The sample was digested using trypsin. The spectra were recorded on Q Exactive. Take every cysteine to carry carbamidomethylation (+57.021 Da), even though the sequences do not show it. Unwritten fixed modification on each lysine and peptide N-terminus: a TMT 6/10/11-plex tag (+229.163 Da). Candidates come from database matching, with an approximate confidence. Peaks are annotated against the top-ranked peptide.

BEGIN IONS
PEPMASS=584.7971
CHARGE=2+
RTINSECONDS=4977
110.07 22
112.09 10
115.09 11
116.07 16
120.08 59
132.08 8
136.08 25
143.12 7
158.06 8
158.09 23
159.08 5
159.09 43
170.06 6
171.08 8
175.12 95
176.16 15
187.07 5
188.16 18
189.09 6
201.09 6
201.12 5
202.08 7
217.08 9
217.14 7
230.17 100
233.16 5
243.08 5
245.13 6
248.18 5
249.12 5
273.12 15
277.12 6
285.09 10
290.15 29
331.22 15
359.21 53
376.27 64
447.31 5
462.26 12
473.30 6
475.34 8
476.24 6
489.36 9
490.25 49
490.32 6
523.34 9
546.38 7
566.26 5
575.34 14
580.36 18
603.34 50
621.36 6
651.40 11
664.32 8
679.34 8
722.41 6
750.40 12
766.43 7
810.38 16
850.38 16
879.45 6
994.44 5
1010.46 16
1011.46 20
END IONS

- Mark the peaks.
  175.12 is y(1) | 290.15 is y(2) | 566.26 is y(4) | 679.34 is y(5) | 810.38 is y(6) | 359.21 is b(1) | 490.25 is b(2) | 603.34 is b(3) | 750.40 is b(4) | 879.45 is b(5) | 158.09 is y(1)-NH3 | 273.12 is y(2)-NH3 | 331.22 is a(1) | 462.26 is a(2) | 575.34 is a(3) | 722.41 is a(4) | 217.14 is int(ML-CO) | 245.13 is int(ML) | 249.12 is int(FE-CO) | 277.12 is int(FE) | 112.09 is imm. R-NH3 | 120.08 is imm. F | 230.17 is cleaved tag

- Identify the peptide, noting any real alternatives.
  {"EMLFEDR": "confident, 99%"}

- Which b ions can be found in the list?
  b1, b2, b3, b4 and b5.

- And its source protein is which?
  Lysine-specific demethylase RSBN1L (RSBN1L, Q6PCB5), residues 561 to 567.